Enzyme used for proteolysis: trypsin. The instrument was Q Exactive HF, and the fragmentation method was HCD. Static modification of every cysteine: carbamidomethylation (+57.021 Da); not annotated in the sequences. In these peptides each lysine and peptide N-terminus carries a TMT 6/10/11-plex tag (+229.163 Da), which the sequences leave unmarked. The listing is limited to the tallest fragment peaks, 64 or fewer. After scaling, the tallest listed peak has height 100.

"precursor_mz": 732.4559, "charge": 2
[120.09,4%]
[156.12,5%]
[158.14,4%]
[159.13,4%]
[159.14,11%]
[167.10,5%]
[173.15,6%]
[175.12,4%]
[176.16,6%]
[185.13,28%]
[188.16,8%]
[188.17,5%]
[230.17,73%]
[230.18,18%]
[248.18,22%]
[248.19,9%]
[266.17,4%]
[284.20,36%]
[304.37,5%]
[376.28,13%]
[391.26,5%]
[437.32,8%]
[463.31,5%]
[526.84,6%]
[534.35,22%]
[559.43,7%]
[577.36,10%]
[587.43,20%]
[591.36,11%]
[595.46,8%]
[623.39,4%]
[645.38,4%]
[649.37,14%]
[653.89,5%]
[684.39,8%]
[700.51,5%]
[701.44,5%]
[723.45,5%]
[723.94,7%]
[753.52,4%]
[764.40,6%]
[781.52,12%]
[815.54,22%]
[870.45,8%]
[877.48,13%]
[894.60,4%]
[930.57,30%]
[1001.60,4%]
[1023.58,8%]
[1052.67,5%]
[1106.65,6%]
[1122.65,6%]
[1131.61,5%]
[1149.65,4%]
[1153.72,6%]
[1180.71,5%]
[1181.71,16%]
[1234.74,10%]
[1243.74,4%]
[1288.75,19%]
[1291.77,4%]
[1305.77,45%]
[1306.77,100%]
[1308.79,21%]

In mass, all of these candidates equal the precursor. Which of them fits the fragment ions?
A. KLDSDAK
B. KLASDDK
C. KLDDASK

Option C: KLDDASK.

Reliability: firm
Ion assignments: whole tag = 230.17, b4 = 930.57, b3 = 815.54, y3 = 534.35, b1 = 587.43, y4 = 649.37, y6 = 877.48, y1 = 376.28, precursor-NH3^2 = 723.94, a1 = 559.43, y5 = 764.40, precursor-H2O^2 = 723.45, y2 = 463.31, b2 = 700.51, b5 = 1001.60